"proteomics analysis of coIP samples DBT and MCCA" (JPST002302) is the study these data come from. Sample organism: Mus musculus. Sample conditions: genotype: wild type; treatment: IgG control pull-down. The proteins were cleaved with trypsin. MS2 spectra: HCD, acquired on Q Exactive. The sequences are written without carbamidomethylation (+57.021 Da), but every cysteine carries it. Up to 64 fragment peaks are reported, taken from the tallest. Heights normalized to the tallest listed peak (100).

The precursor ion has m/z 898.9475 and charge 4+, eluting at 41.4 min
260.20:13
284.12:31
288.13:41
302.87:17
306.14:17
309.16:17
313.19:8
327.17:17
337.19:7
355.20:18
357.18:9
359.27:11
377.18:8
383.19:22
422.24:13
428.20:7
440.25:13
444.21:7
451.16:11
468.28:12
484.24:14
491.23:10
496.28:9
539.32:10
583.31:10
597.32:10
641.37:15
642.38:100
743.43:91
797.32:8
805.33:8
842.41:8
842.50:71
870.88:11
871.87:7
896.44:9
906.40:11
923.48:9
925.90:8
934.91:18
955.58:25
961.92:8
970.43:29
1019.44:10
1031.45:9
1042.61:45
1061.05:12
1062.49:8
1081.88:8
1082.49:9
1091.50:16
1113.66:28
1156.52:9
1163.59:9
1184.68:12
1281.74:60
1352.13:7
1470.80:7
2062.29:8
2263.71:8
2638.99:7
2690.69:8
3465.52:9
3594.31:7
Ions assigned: 260.20 [y2], 1042.61 [y9], 1184.68 [y11], 1281.74 [y12], 641.37 [y12(2+)], 444.21 [b8(2+)], 1156.52 [b20(2+)]
Proposed peptides:
- CQIKNDAGMQECYATLSVLEPAAIVEKPESIK (60%)
- other (40%)
Observed mass: 3591.761 Da